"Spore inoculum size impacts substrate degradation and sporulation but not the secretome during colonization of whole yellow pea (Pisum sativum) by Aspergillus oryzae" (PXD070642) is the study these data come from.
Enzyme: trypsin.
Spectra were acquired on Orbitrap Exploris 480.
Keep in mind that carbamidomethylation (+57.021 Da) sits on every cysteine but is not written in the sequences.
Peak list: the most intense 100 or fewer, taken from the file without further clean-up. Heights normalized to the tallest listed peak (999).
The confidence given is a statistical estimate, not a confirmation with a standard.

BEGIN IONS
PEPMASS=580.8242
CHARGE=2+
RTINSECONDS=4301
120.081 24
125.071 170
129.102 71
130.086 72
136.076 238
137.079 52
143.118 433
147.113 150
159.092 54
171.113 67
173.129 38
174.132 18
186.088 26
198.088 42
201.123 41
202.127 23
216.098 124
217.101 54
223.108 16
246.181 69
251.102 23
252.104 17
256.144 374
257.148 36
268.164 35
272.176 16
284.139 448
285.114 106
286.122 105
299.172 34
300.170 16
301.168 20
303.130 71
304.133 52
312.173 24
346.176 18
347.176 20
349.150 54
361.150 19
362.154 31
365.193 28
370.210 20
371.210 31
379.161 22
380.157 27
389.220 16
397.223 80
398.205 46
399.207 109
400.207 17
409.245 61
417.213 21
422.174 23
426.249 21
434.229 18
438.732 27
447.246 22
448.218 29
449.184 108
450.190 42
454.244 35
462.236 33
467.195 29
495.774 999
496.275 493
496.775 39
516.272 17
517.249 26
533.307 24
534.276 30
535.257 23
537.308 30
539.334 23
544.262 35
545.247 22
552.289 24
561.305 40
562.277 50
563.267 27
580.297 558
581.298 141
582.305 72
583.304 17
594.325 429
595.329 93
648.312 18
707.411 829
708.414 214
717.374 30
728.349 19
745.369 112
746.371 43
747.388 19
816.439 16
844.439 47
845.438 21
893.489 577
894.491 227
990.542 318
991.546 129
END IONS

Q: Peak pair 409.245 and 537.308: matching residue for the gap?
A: The two peaks differ by 128.063; this matches glutamine (Q), residue mass 128.059.

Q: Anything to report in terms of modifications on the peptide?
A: No.

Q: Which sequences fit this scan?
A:
* GLPWLGQYVK - 99%

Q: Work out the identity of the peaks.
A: y1 (147.113); y2 (246.181); y3 (409.245); y4 (537.308); y5 (594.325); y6 (707.411); y7 (893.489); y7^2 (447.246); y8 (990.542); y8^2 (495.774); b2 (171.113); b3 (268.164); b4 (454.244); y1-H2O (129.102); y1-NH3 (130.086); y7-NH3^2 (438.732); a2 (143.118); a4 (426.249); internal GQ (186.088); internal PW-CO (256.144); internal WL-CO (272.176); internal PW (284.139); internal LGQ (299.172); internal WL (300.170); internal GQY (349.150); internal LPW (397.223); internal GQYV (448.218); internal LGQY (462.236); internal PWLGQ (582.305); internal PWLGQY (745.369); Y immonium (136.076); W immonium (159.092); Y immonium iso1 (137.079); internal PW-CO iso1 (257.148); y8^2 iso1 (496.275); y8^2 iso2 (496.775); internal PWLGQ iso1 (583.304); y5 iso1 (595.329); y6 iso1 (708.414); internal PWLGQY iso1 (746.371); y7 iso1 (894.491); y8 iso1 (991.546)

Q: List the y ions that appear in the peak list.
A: y1, y2, y3, y4, y5, y6, y7 and y8.

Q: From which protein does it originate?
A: Probable alpha-galactosidase A (aglA, Q2UT06, Aspergillus oryzae), residues 101 to 110.

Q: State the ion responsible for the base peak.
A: Assignment for m/z 495.774: y8^2, i.e. the last 8 residues (PWLGQYVK), charge 2+.

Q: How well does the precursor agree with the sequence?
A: The theoretical m/z is 580.8268, which gives an error of -4.4 ppm.